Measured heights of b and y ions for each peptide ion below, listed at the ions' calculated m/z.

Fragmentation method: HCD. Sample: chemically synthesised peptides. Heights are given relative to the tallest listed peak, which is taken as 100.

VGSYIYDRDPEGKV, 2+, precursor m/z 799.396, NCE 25
157.10 2 b2
244.13 7 b3
246.18 9 y2
303.20 28 y3
407.19 11 b4
432.25 2 y4
458.23 1 y8^2
520.28 11 b5
529.30 100 y5
596.30 4 y10^2
644.33 3 y6
648.30 3 b11^2
676.81 3 b12^2
677.84 8 y11^2
683.34 5 b6
721.35 15 y12^2
740.86 49 b13^2
749.86 42 y13^2
798.37 14 b7
800.43 17 y7
915.45 10 y8
954.47 5 b8
1069.49 90 b9
1078.52 30 y9
1191.60 8 y10
1295.59 20 b11
1352.61 10 b12
1354.66 1 y11

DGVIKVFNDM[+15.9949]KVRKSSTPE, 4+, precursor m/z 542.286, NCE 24
148.06 29 y1
173.06 14 b2
245.11 36 y2
272.12 21 b3
594.65 14 y15^3
632.34 100 y16^3
641.34 36 b17^3
665.36 29 y17^3
673.69 7 b18^3
684.37 14 y18^3

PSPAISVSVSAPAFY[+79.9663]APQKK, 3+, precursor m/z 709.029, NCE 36
147.11 9 y1
185.09 17 b2
275.21 13 y2
282.14 3 b3
353.18 28 b4
466.27 28 b5
481.23 13 y7^2
500.32 58 y4
516.75 7 y8^2
553.30 18 b6
565.28 83 y9^2
571.36 27 y5
600.79 6 y10^2
652.37 10 b7
739.40 11 b8
814.39 23 y6
961.45 44 y7
1032.49 33 y8
1129.54 100 y9
1200.58 9 y10
1287.61 20 y11